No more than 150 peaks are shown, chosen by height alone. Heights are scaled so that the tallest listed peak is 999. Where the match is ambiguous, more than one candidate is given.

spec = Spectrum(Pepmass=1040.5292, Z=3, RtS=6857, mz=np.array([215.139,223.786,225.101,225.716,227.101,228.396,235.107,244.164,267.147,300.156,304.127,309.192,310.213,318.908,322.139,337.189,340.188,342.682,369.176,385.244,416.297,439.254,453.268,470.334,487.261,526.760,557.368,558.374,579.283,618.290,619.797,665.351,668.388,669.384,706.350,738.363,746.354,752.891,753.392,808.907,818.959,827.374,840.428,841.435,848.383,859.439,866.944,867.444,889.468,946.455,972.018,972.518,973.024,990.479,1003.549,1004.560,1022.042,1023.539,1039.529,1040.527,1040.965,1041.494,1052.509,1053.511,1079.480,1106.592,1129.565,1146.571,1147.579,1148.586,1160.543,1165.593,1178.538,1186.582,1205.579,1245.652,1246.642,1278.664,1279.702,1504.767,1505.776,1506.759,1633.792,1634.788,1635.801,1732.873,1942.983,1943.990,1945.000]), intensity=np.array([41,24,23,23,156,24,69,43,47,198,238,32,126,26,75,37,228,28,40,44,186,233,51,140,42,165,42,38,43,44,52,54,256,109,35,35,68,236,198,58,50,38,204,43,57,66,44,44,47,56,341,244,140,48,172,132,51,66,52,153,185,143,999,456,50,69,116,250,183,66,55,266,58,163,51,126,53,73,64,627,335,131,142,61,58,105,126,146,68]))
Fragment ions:
416.297: y3 +LKR
668.388: y5 +HD
840.428: y7 +GD
1052.509: y9 +PD
526.760: y9(2+)
1165.593: y10 +L
1278.664: y11 +I
1504.767: y13 +PE
752.891: y13(2+)
1633.792: y14 +E
1732.873: y15 +V
866.944: y15(2+)
972.018: y17(2+) +PI
1106.592: y20(2+) +GIV
235.107: b2 +YA
322.139: b3 +S
808.907: y14-17(2+)
304.127: b3-18
1160.543: b11-17
1040.527: p(3+)
227.101: int. EP
310.213: int. IVP
340.188: int. PEI
439.254: int. PIVE
453.268: int. PEIL
665.351: int. PIVEPE
753.392: y13(2+)+i
841.435: y7+i
867.444: y15(2+)+i
972.518: y17(2+)+i
973.024: y17(2+)+2i
1053.511: y9+i
1505.776: y13+i
1634.788: y14+i
1635.801: y14+2i
Peptide candidates:
#1 YASICQQNGIVPIVEPEILPDGDHDLKR | probable
Monoisotopic mass: 3118.5757 Da | Matched intensity: 62% | Backbone bonds with an ion: 13 of 27 | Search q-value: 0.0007 | Measured neutral mass: 3118.566 Da | Order not fixed by the main ion series: Y1-A2, I4-N8, G9-V11, P12-I13, P16-E17, P20-D21, G22-D23, H24-D25, L26-R28

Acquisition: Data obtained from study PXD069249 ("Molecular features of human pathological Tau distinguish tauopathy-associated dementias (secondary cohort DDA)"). Sample species: Homo sapiens. The sample: material: brain tissue, Brodmann area 39; extract: sarkosyl-insoluble fraction; clinical group: progressive supranuclear palsy. The digest was prepared with trypsin. The mass spectrometer used was Q Exactive HF, with HCD as the fragmentation method.